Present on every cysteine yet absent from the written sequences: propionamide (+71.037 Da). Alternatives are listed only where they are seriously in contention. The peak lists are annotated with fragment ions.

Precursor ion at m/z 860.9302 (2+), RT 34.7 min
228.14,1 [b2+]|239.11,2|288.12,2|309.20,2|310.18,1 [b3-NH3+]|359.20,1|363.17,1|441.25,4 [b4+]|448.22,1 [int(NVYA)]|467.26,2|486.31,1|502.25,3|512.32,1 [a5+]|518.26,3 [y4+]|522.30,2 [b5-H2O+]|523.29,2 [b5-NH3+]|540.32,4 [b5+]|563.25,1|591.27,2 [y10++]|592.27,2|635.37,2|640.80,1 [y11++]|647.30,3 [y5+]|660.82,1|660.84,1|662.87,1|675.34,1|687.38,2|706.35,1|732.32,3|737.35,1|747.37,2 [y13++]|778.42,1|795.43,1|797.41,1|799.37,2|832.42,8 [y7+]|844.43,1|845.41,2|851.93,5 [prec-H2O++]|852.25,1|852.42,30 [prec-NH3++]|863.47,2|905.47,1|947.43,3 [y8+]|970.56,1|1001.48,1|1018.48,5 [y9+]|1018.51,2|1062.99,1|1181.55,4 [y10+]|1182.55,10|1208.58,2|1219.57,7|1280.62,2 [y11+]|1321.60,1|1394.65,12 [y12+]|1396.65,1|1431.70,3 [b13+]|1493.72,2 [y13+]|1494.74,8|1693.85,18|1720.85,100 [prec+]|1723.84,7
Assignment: QVVNVYADGKEVEDR (99%)
Modified residues: none; Calculated monoisotopic mass: 1719.8428 Da; Error: +1.8 ppm; Intensity explained: 66%; Bond coverage: 10 of 14; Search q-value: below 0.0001; Observed mass: 1719.846 Da

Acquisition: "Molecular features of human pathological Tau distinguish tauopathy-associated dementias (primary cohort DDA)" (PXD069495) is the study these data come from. Sample species: Homo sapiens. The sample: material: cerebral cortex; clinical group: chronic traumatic encephalopathy; extract: sarkosyl-insoluble fraction. Digestion enzyme: trypsin. MS used: timsTOF Pro.